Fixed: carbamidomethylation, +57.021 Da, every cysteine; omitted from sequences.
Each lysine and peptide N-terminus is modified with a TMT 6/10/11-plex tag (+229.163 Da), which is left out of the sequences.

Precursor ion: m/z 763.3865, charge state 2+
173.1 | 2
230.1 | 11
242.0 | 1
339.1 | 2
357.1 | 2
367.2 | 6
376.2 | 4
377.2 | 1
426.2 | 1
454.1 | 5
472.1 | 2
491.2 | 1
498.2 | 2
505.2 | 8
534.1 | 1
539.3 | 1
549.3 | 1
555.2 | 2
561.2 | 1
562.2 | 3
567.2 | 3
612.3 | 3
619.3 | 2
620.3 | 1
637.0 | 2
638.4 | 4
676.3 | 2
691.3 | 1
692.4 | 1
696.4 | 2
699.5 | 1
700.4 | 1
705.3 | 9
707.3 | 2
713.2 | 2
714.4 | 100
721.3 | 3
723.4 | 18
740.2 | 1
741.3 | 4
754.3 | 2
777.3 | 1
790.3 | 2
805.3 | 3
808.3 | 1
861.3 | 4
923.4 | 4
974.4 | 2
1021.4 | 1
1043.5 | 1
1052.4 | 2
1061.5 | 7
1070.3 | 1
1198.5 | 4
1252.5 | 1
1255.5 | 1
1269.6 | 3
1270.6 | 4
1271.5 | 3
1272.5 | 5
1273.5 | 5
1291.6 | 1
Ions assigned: 339.1 (a1), 367.2 (b1), 376.2 (y1), 377.2 (y1 M+1), 454.1 (b2), 505.2 (y2), 567.2 (b3), 638.4 (b4), 707.3 (b5-H3PO4), 714.4 (parent-H3PO4++), 721.3 (y4), 754.3 (parent-H2O++), 790.3 (y5-H3PO4), 805.3 (b5), 861.3 (y6-H3PO4), 923.4 (b7-H3PO4), 974.4 (y7-H3PO4), 1021.4 (b7), 1052.4 (b8-H3PO4), 1061.5 (y8-H3PO4)
Best match: HSLAS[+79.9663]TDEK
Reliability: 0.95
Runners-up: none
PTMs: phosphorylation on S5 | Chemical formula: C56[13C]8H107N14[15N]2O24P | Monoisotopic mass: 1524.7591 Da | Bond coverage: 7 of 8 | Protein: Prolow-density lipoprotein receptor-related protein 1 (LRP1, Q07954) | Position in protein: 4519-4527 | Organism: Homo sapiens | Residues the ladder does not order: T6-D7

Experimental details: Sample: Homo sapiens. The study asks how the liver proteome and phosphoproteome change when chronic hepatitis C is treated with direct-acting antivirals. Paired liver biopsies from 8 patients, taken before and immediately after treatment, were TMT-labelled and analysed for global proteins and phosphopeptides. Sample details: material: liver biopsy; clinical group: chronic hepatitis C virus infection; treatment: before and after direct-acting antiviral therapy mixed in TMT plex. Instrument = Orbitrap Fusion. Fragment masses are of low resolution, good to about 0.5 m/z.